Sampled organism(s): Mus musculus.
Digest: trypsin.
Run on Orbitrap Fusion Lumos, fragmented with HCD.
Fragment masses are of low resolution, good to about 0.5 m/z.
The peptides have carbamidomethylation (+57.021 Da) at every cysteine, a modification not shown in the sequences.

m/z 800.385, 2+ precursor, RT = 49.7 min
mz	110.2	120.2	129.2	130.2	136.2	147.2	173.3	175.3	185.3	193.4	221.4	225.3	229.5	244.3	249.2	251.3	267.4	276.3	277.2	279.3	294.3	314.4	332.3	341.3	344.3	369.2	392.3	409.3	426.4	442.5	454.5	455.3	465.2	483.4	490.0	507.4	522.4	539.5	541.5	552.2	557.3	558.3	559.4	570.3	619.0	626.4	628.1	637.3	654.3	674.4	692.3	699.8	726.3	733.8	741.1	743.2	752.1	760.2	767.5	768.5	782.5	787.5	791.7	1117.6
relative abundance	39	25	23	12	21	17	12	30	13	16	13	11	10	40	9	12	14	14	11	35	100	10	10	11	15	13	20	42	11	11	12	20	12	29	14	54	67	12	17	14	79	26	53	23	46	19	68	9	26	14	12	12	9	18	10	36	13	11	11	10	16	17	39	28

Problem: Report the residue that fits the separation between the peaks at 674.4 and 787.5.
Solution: Peak-to-peak difference 113.1; matches leucine or isoleucine (L/I), residue mass 113.1.

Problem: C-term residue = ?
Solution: It is arginine (R).

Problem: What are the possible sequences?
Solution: DTEHSQDLDSALLR, 99%

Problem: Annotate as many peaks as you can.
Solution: [(110.2, "imm. H"), (175.3, "y1"), (454.5, "y4-H2O"), (455.3, "y4-NH3 or a4"), (465.2, "b4-H2O"), (552.2, "b5-H2O"), (559.4, "y5"), (570.3, "b5"), (628.1, "y11 2+"), (674.4, "y6"), (743.2, "y13 2+"), (787.5, "y7"), (791.7, "precursor-H2O 2+"), (1117.6, "y10")]

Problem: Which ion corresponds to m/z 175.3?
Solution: The ion y1 gives the peak at m/z 175.3; it corresponds to the last residue (R), charge 1+.